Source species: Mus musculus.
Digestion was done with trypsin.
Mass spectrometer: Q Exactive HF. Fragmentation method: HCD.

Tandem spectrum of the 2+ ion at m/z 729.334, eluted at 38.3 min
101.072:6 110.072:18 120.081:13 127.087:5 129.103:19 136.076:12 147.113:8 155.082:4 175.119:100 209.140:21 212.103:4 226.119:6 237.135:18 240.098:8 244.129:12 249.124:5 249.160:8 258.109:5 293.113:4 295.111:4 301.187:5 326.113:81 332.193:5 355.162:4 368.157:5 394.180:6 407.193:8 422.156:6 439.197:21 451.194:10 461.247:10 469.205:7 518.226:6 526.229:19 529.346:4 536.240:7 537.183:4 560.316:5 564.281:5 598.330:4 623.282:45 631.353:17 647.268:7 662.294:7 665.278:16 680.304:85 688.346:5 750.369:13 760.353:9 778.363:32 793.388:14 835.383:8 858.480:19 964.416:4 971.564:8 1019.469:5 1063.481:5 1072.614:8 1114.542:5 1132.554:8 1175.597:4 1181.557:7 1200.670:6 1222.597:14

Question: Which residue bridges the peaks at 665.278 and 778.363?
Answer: They sit 113.085 apart, and that matches leucine or isoleucine (L/I) (residue mass 113.084).

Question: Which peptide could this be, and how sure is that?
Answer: KDYEEIGPSIC(+47.98)R
Probability: 0.90
Lower-ranked matches: none in contention

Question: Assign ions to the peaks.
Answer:
127.087 → internal GP-CO
136.076 → imm(Y)
155.082 → internal GP
175.119 → y1
226.119 → b2-H2O
244.129 → b2
293.113 → internal YE
326.113 → y2
407.193 → b3
422.156 → internal YEE
439.197 → y3
518.226 → b4-H2O
526.229 → y4
536.240 → b4
537.183 → internal DYEE
623.282 → y5
647.268 → b5-H2O
662.294 → y6-H2O
665.278 → b5
680.304 → y6
750.369 → a6
760.353 → b6-H2O
778.363 → b6
793.388 → y7
835.383 → b7
1019.469 → b9
1114.542 → b10-H2O
1132.554 → b10

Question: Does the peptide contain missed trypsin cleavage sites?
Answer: The enzyme failed to cut after K1, giving a count of 1.

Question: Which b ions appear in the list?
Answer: b2, b3, b4, b5, b6, b7, b9 and b10.

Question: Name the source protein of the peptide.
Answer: Actin-related protein 3 (Actr3, Q99JY9), residues 398 to 409.